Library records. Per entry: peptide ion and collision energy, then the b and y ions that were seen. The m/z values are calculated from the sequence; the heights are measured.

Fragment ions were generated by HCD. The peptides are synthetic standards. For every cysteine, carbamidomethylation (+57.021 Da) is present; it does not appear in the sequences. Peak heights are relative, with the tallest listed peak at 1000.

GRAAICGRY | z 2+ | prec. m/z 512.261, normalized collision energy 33
182.081 = 329 (y1)
214.130 = 204 (b2)
285.167 = 80 (b3)
356.204 = 115 (b4)
395.204 = 107 (y3)
421.724 = 480 (b8^2+)
469.288 = 343 (b5)
483.751 = 45 (y8^2+)
555.234 = 427 (y4)
629.319 = 270 (b6)
668.318 = 370 (y5)
686.340 = 160 (b7)
739.356 = 572 (y6)
810.393 = 1000 (y7)

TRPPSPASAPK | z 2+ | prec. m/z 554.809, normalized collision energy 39
147.113 = 195 (y1)
244.166 = 1000 (y2)
258.156 = 186 (b2)
270.150 = 7 (b5^2+)
315.203 = 88 (y3)
318.677 = 31 (b6^2+)
354.195 = 61 (b7^2+)
377.708 = 9 (y8^2+)
397.711 = 58 (b8^2+)
402.235 = 38 (y4)
426.235 = 92 (y9^2+)
433.230 = 19 (b9^2+)
504.285 = 6 (y10^2+)
539.294 = 132 (b5)
570.325 = 58 (y6)
657.357 = 16 (y7)
707.383 = 80 (b7)
754.409 = 33 (y8)
794.416 = 189 (b8)
851.462 = 238 (y9)
865.453 = 509 (b9)

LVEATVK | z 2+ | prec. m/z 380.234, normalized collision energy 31
147.113 = 231 (y1)
213.160 = 202 (b2)
246.181 = 220 (y2)
323.692 = 19 (y6^2+)
342.202 = 15 (b3)
347.229 = 135 (y3)
418.266 = 175 (y4)
547.309 = 1000 (y5)
646.377 = 474 (y6)

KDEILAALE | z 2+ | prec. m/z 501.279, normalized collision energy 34
148.060 = 1000 (y1)
244.129 = 85 (b2)
261.145 = 25 (y2)
332.182 = 30 (y3)
335.692 = 13 (b6^2+)
373.172 = 9 (b3)
427.753 = 4 (b8^2+)
486.256 = 11 (b4)
599.340 = 11 (b5)
670.377 = 593 (b6)
741.414 = 66 (b7)
854.498 = 70 (b8)

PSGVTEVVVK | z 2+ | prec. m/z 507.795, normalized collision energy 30
147.113 = 287 (y1)
185.092 = 451 (b2)
242.114 = 161 (b3)
246.181 = 207 (y2)
341.182 = 200 (b4)
345.250 = 127 (y3)
442.230 = 42 (b5)
444.318 = 89 (y4)
459.269 = 20 (y9^2+)
571.272 = 103 (b6)
573.361 = 43 (y5)
670.341 = 199 (b7)
674.408 = 430 (y6)
769.409 = 171 (b8)
773.477 = 72 (y7)
830.498 = 644 (y8)
868.477 = 36 (b9)
917.530 = 1000 (y9)

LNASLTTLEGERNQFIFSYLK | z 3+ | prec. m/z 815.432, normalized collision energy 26
147.113 = 64 (y1)
228.134 = 525 (b2)
260.197 = 34 (y2)
299.171 = 209 (b3)
386.203 = 87 (b4)
423.260 = 31 (y3)
499.287 = 44 (b5)
510.292 = 35 (y4)
600.335 = 21 (b6)
657.361 = 42 (y5)
658.362 = 63 (y10^2+)
751.394 = 180 (y12^2+)
815.915 = 438 (y13^2+)
872.457 = 221 (y14^2+)
917.513 = 32 (y7)
922.981 = 392 (y15^2+)
973.505 = 1000 (y16^2+)
1030.047 = 589 (y17^2+)
1073.563 = 610 (y18^2+)
1109.081 = 872 (y19^2+)
1166.103 = 240 (y20^2+)
1315.716 = 28 (y10)

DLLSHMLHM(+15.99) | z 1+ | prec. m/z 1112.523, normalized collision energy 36
166.053 = 46 (y1)
229.118 = 48 (b2)
303.112 = 167 (y2)
342.202 = 42 (b3)
416.196 = 73 (y3)
429.234 = 50 (b4)
547.237 = 116 (y4)
566.293 = 633 (b5)
684.296 = 52 (y5)
697.334 = 1000 (b6)
771.328 = 49 (y6)
810.418 = 642 (b7)
884.412 = 26 (y7)
947.477 = 183 (b8)
997.496 = 193 (y8)

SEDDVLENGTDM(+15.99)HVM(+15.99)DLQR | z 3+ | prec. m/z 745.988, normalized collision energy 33
175.119 = 263 (y1)
217.082 = 1000 (b2)
303.178 = 130 (y2)
332.109 = 329 (b3)
416.262 = 520 (y3)
447.136 = 844 (b4)
457.729 = 83 (y7^2+)
531.289 = 159 (y4)
546.204 = 265 (b5)
588.760 = 50 (y9^2+)
639.284 = 84 (y10^2+)
659.288 = 123 (b6)
667.795 = 307 (y11^2+)
678.324 = 373 (y5)
724.816 = 484 (y12^2+)
777.392 = 271 (y6)
789.338 = 375 (y13^2+)
845.880 = 628 (y14^2+)
895.414 = 83 (y15^2+)
914.451 = 224 (y7)
952.927 = 44 (y16^2+)
1010.441 = 152 (y17^2+)
1061.487 = 63 (y8)
1176.514 = 80 (y9)
1334.583 = 19 (y11)

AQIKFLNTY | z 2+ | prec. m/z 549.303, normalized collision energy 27
182.081 = 605 (y1)
200.103 = 1000 (b2)
283.129 = 592 (y2)
313.187 = 176 (b3)
397.172 = 54 (y3)
408.242 = 57 (b7^2+)
441.282 = 26 (b4)
449.755 = 55 (y7^2+)
458.766 = 97 (b8^2+)
510.256 = 13 (y4)
513.785 = 9 (y8^2+)
588.350 = 103 (b5)
657.324 = 41 (y5)
701.434 = 261 (b6)
785.419 = 294 (y6)
815.477 = 397 (b7)
898.503 = 621 (y7)
916.525 = 170 (b8)

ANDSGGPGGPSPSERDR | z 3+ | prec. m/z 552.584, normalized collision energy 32
175.119 = 149 (y1)
186.087 = 261 (b2)
223.627 = 5 (y3^2+)
290.146 = 11 (y2)
301.114 = 128 (b3)
331.664 = 2 (y5^2+)
380.191 = 28 (y6^2+)
388.146 = 28 (b4)
423.707 = 10 (y7^2+)
445.168 = 7 (b5)
446.247 = 15 (y3)
472.233 = 119 (y8^2+)
500.744 = 132 (y9^2+)
502.189 = 9 (b6)
529.255 = 141 (y10^2+)
577.781 = 717 (y11^2+)
606.292 = 430 (y12^2+)
634.803 = 1000 (y13^2+)
662.322 = 2 (y5)
678.319 = 926 (y14^2+)
683.803 = 4 (b15^2+)
735.832 = 841 (y15^2+)
741.316 = 29 (b16^2+)
759.374 = 11 (y6)
792.854 = 65 (y16^2+)
846.406 = 1 (y7)
943.459 = 7 (y8)
1000.481 = 2 (y9)
1057.502 = 2 (y10)

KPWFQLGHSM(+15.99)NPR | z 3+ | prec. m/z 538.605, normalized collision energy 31
175.119 = 66 (y1)
226.155 = 314 (b2)
272.172 = 167 (y2)
310.645 = 22 (y5^2+)
344.184 = 54 (b5^2+)
379.174 = 205 (y6^2+)
386.215 = 126 (y3)
407.685 = 100 (y7^2+)
412.234 = 67 (b3)
464.227 = 130 (y8^2+)
497.767 = 96 (b8^2+)
528.256 = 134 (y9^2+)
541.283 = 62 (b9^2+)
601.790 = 667 (y10^2+)
614.800 = 16 (b10^2+)
620.282 = 580 (y5)
671.822 = 46 (b11^2+)
687.361 = 162 (b5)
694.830 = 655 (y11^2+)
743.356 = 1000 (y12^2+)
757.341 = 219 (y6)
800.445 = 57 (b6)
814.362 = 415 (y7)
857.467 = 192 (b7)
927.447 = 202 (y8)
1055.505 = 94 (y9)
1202.573 = 114 (y10)

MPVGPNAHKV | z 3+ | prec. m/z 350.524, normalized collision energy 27
118.086 = 161 (y1)
192.124 = 41 (y3^2+)
227.642 = 77 (y4^2+)
229.101 = 52 (b2)
246.181 = 660 (y2)
328.169 = 80 (b3)
333.190 = 296 (y6^2+)
361.701 = 451 (y7^2+)
383.240 = 403 (y3)
385.190 = 134 (b4)
411.235 = 521 (y8^2+)
454.277 = 201 (y4)
459.761 = 297 (y9^2+)
568.320 = 143 (y5)
665.373 = 193 (y6)
722.394 = 1000 (y7)
821.463 = 236 (y8)

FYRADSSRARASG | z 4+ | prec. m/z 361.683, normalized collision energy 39
163.071 = 397 (y2)
352.694 = 127 (y7^2+)
378.531 = 90 (y11^3+)
390.210 = 146 (y4)
396.210 = 1000 (y8^2+)
432.885 = 441 (y12^3+)
453.723 = 243 (y9^2+)
461.247 = 674 (y5)
489.242 = 448 (y10^2+)
538.277 = 80 (b4)